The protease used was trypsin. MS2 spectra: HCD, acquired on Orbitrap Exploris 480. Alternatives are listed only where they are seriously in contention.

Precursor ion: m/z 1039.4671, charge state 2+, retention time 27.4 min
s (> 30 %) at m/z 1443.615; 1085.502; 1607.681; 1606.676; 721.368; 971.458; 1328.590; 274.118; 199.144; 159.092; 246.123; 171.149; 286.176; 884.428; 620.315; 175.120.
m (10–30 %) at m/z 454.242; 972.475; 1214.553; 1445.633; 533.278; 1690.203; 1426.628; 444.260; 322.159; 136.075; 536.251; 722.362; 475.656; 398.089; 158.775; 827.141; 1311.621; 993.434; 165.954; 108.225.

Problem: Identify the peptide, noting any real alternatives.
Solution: VVSWYDNENSYTSQMVR - near certain, 99%

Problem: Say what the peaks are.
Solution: 136.075 [imm(Y)]; 159.092 [imm(W)]; 171.149 [a2]; 175.120 [y1]; 199.144 [b2]; 246.123 [internal SW-CO]; 274.118 [internal SW]; 286.176 [b3]; 454.242 [b4-H2O]; 536.251 [internal VSWY]; 620.315 [y5]; 721.368 [y6]; 884.428 [y7]; 971.458 [y8]; 993.434 [b8]; 1085.502 [y9]; 1214.553 [y10]; 1328.590 [y11]; 1443.615 [y12]; 1606.676 [y13]; 1607.681 [y13+i]

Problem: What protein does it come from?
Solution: Glyceraldehyde-3-phosphate dehydrogenase (gap, A0A4P9CD46), residues 312 to 328.

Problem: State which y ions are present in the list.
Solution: y1, y5, y6, y7, y8, y9, y10, y11, y12 and y13.

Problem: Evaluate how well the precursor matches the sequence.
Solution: Calculated m/z 1039.4678 implies an error of -0.7 ppm.

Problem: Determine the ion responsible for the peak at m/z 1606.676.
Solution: The ion observed at m/z 1606.676 is y13. It represents the last 13 residues (YDNENSYTSQMVR), charge 1+.